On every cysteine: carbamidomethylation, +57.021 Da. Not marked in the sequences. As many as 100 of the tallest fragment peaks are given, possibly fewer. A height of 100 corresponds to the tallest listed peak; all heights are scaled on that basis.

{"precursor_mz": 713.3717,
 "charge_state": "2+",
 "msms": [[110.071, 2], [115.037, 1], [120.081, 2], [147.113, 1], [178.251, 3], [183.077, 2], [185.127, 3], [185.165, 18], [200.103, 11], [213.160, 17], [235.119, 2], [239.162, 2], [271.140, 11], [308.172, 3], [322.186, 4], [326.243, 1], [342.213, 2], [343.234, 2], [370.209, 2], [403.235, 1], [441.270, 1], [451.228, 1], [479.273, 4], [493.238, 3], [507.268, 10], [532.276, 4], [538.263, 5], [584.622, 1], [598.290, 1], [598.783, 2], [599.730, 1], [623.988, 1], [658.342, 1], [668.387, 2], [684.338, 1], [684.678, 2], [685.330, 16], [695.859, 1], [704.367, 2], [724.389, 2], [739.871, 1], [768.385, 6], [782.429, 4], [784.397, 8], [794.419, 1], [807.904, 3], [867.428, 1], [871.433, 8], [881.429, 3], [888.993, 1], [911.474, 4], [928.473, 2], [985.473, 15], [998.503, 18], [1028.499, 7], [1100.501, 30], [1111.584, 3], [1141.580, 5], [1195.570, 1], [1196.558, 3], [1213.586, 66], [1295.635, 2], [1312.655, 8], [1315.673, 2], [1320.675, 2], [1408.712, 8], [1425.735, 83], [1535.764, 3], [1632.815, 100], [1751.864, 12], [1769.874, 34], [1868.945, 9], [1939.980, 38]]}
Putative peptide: IVLDNSVFSEHR[Label:13C(6)15N(4)] (99%)
Theoretical neutral mass: 1424.7287 Da
Measured neutral mass: 1424.729 Da
Stretches of unproven order: none
Fragment matches:
1425.735,parent
1213.586,y10
1100.501,y9
185.165,a2
213.160,b2
685.330,y5
985.473,y8
1312.655,y11
871.433,y7
784.397,y6
538.263,y4
322.186,y2
1196.558,y10-NH3
185.127,y1
493.238,y8 2+
110.071,H immonium
704.367,parent-H2O 2+
1295.635,y11-NH3
120.081,F immonium
598.783,y10-NH3 2+
724.389,b7-NH3
1195.570,y10-H2O
598.290,y10-H2O 2+
451.228,y3
326.243,b3
441.270,b4

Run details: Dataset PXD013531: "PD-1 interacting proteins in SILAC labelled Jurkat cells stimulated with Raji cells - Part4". The sample analysed here came from Homo sapiens. Conditions of this sample: strain: Jurkat T cells with heavy-labelled Raji B cells; material: PD-1-OST affinity-purified complexes from cell lysate; extract: Strep-Tactin affinity purification. The enzyme used for digestion was trypsin. Data acquired on Orbitrap Fusion Lumos. The software merged each recognised isotope cluster into one peak at charge 1.